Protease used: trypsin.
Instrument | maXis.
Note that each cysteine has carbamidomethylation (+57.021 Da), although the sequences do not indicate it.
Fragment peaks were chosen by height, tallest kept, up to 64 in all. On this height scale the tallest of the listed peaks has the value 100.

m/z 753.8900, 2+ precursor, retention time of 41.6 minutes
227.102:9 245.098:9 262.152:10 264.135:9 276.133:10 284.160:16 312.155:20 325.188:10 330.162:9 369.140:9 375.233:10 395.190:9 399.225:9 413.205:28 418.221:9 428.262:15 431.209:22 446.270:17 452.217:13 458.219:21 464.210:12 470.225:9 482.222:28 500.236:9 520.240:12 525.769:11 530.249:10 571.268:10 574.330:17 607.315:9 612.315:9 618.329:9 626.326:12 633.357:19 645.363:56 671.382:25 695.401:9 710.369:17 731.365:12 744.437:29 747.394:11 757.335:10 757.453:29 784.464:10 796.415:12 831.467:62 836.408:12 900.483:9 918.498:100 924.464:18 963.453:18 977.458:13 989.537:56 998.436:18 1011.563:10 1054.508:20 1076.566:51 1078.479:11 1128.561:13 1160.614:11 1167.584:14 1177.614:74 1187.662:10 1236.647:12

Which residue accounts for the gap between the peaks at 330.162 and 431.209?
gap=101.047; residue=threonine (T); residue mass=101.048

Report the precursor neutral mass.
Multiplying (m/z − 1.00728) by 2 gives a neutral mass of 1505.765 Da.

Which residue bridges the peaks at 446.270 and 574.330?
The gap is 128.060, which matches glutamine (Q), residue mass 128.059.

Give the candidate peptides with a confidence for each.
ESITSASSVAQALSR (prob. 0.99)

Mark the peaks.
262.152  y2
312.155  b3-H2O
330.162  b3
375.233  y3
413.205  b4-H2O
428.262  y4-H2O
431.209  b4
446.270  y4
500.236  b5-H2O
571.268  b6-H2O
574.330  y5
645.363  y6
744.437  y7
831.467  y8
900.483  y9-H2O
918.498  y9
989.537  y10
1076.566  y11
1177.614  y12

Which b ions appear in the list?
b3 and b4.

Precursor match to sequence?
With a calculated m/z of 753.8916, the error comes to -2.1 ppm.